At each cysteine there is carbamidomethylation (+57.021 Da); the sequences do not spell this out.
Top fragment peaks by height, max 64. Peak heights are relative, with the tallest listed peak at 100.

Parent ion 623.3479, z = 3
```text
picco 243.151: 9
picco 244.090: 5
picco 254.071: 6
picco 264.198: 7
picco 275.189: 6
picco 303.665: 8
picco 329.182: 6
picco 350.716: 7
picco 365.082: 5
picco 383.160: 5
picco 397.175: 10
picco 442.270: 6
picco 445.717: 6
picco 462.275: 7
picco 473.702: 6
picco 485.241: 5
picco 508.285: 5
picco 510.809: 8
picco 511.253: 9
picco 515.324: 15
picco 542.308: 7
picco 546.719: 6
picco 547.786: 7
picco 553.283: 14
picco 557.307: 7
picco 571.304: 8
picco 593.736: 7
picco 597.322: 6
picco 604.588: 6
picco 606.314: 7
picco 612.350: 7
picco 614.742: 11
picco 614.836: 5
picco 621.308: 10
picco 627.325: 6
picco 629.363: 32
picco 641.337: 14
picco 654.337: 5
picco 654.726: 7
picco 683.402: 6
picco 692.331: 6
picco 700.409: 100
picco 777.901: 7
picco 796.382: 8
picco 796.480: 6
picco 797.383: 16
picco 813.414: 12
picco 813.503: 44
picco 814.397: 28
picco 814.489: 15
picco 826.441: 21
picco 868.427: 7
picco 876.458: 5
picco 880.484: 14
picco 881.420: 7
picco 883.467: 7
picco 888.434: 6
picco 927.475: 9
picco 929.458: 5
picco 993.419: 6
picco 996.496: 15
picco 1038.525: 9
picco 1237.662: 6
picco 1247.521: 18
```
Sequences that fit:
- ELTNLAGDLQIANLQVR (probable)
Intensity explained: 42% | Bond coverage: 7 of 16 | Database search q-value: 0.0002
Fragment matches:
ion	m/z
y4	515.324
y5	629.363
y6	700.409
y7	813.503
b5	571.304
b8	814.397
b9	927.475
y5-NH3	612.350
y7-NH3	796.480
b8-H2O	796.382
b8-NH3	797.383
b10-NH3	1038.525
internal-AGD	244.090
internal-LTN	329.182

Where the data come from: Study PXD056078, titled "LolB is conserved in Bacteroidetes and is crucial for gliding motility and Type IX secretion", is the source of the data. The sample under study is from Flavobacterium johnsoniae. Proteins were cut into peptides with trypsin. Instrument | timsTOF Pro.